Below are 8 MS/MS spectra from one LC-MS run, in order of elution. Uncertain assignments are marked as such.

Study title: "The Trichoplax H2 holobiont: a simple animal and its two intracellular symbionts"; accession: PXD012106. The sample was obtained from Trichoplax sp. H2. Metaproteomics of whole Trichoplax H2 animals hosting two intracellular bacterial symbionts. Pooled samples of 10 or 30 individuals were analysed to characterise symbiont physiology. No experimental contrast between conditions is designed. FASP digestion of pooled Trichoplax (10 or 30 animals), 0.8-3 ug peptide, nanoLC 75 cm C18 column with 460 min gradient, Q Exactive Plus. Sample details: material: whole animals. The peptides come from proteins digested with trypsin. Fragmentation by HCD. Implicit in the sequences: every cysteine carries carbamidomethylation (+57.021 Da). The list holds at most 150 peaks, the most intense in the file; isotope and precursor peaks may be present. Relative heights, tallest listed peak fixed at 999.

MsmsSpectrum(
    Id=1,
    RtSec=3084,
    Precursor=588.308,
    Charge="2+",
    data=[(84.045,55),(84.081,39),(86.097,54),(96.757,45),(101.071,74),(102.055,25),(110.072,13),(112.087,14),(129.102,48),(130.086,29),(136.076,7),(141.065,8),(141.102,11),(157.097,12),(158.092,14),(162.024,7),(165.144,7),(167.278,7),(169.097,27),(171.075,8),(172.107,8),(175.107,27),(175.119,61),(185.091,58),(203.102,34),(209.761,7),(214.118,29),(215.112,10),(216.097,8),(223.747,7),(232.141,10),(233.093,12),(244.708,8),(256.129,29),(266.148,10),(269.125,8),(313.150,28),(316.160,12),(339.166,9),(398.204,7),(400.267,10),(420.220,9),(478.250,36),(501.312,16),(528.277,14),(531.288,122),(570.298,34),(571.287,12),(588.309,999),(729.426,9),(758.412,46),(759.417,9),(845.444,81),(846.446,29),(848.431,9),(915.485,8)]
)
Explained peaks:
  175.119 y1
  531.288 y5
  758.412 y8
  845.444 y9
  203.102 b2
  158.092 y1-NH3
  478.250 y10-H2O++
  185.091 b2-H2O
  313.150 b3-H2O
  175.107 a2
  141.102 int. PA-CO
  169.097 int. PA
  216.097 int. QS
  84.045 imm Q-NH3
  86.097 imm L/I
  101.071 imm Q
  112.087 imm R-NH3
  759.417 y8 M+1
  846.446 y9 M+1
Top candidate: TTQSGGLPATSR [0.80]

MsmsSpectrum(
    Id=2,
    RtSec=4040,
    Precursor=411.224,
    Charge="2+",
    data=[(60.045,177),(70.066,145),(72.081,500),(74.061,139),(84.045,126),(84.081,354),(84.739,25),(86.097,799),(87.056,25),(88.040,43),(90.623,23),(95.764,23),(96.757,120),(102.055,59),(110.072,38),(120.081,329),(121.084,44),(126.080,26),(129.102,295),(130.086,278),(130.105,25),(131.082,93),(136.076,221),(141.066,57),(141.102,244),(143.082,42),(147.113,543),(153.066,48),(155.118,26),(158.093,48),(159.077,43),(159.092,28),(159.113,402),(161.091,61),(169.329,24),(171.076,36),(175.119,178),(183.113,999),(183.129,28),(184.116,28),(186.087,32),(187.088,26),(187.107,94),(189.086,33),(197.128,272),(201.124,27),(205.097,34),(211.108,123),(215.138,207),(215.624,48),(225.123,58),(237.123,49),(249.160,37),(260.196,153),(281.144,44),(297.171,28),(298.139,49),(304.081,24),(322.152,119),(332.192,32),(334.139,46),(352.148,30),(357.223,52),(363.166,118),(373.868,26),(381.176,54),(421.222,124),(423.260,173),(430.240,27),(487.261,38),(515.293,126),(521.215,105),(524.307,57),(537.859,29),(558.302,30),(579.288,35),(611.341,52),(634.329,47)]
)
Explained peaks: nothing assigned
Top candidate: no peptide assigned

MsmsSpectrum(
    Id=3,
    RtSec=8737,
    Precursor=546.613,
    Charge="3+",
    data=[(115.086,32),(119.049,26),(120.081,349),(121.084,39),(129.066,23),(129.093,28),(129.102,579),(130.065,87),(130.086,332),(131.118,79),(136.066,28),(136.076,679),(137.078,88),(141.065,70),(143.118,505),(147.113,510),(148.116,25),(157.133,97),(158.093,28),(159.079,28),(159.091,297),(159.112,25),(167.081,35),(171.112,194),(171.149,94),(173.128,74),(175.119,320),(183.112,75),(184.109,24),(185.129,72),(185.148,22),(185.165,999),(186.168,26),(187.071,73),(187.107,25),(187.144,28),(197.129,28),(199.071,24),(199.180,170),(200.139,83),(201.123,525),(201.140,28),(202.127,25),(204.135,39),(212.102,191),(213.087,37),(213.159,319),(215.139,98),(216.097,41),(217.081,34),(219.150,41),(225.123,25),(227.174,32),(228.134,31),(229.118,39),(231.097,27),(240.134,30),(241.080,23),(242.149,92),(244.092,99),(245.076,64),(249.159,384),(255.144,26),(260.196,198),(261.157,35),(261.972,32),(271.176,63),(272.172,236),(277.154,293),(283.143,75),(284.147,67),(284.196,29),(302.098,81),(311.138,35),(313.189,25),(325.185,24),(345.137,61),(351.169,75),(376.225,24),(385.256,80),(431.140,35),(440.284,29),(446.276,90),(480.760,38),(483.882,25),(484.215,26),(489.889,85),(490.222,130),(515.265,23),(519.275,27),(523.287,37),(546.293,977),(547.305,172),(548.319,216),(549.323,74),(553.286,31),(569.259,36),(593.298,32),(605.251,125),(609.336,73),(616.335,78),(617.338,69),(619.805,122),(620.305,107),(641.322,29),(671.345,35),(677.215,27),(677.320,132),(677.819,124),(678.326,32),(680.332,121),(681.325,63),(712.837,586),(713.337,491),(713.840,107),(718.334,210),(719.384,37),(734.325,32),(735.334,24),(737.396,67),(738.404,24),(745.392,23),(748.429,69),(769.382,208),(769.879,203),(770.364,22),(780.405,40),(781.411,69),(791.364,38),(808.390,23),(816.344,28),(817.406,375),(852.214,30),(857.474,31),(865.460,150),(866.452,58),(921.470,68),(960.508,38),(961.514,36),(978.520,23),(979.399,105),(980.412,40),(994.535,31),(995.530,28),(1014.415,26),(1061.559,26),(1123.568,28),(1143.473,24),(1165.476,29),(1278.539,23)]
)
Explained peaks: nothing assigned
Top candidate: none found

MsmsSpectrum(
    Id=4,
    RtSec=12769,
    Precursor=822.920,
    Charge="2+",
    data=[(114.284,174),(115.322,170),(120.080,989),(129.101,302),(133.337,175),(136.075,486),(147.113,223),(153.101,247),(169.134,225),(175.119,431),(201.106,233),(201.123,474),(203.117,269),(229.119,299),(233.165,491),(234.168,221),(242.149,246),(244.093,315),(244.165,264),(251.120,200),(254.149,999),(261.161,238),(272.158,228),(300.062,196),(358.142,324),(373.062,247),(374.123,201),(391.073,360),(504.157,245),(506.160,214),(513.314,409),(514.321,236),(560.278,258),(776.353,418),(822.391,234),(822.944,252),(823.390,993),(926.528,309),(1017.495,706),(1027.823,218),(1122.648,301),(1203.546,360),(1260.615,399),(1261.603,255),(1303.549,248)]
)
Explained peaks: nothing assigned
Top candidate: unassigned

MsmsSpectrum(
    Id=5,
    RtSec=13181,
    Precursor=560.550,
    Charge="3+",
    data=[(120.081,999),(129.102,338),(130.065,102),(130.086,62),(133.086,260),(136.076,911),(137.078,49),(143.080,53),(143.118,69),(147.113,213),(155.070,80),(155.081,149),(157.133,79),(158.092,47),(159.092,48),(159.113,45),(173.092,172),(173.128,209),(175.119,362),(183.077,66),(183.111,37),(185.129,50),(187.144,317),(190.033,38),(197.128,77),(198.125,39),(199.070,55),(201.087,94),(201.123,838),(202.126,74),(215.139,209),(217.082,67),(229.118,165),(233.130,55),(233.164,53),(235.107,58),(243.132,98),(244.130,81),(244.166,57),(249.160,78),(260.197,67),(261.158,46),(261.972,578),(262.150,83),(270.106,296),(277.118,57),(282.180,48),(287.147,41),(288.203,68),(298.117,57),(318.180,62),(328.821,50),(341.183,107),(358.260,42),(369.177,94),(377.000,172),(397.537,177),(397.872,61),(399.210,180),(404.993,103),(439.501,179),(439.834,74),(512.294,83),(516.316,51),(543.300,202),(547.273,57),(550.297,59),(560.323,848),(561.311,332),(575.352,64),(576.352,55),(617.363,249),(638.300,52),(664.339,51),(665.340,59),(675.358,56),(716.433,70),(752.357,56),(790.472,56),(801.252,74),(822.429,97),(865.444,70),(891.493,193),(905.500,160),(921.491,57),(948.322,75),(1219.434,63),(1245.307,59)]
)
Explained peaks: nothing assigned
Top candidate: unknown

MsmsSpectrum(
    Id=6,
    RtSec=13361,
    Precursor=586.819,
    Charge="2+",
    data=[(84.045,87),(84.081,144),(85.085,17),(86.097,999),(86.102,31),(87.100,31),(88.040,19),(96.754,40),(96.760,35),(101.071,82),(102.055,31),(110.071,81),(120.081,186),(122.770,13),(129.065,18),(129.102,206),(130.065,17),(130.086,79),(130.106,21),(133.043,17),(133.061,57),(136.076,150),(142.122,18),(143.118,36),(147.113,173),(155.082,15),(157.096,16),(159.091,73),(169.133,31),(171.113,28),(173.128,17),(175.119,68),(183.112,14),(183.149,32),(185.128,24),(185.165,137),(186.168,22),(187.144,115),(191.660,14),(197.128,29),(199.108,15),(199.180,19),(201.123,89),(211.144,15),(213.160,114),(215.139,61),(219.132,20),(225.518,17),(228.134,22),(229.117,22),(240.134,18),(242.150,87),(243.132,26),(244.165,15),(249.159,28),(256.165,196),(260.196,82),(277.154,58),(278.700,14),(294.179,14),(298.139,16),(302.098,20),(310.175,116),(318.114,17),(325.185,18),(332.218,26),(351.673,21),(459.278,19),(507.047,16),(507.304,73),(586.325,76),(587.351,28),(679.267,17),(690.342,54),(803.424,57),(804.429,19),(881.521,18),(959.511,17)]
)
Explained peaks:
  147.113 y1
  260.196 y2
  690.342 y5
  803.424 y6
  129.065 b2
  242.150 b3
  129.102 y1-H2O
  130.086 y1-NH3
  101.071 a2
  84.045 imm E-H2O
  84.081 imm K-NH3
  86.097 imm L/I
  88.040 imm D
  102.055 imm E
  159.091 imm W
  85.085 imm K-NH3 M+1
  87.100 imm L/I M+1
  130.106 y1-H2O M+1
  804.429 y6 M+1
Top candidate: AGIQLWEDIK [0.80]

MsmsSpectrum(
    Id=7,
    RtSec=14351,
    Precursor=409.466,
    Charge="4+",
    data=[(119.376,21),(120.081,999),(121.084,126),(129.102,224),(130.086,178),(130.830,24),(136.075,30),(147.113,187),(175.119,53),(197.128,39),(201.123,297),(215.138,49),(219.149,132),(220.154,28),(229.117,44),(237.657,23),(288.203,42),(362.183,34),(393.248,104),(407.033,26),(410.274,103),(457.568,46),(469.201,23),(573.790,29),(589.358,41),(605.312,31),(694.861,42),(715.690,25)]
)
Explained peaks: nothing assigned
Top candidate: unidentified

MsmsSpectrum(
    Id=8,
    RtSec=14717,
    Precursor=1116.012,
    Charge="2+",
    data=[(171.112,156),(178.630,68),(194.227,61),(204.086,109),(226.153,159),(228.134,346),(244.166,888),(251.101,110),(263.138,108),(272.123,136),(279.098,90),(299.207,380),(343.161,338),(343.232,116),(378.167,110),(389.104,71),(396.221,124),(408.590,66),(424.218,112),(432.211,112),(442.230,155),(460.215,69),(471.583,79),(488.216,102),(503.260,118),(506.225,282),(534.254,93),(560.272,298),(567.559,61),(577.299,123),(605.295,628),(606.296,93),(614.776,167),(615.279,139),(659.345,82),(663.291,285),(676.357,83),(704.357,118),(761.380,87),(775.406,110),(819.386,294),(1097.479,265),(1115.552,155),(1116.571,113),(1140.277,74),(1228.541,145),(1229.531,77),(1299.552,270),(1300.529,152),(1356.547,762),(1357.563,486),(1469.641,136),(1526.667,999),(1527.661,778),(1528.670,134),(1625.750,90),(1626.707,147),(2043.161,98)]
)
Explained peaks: nothing assigned
Top candidate: no reliable match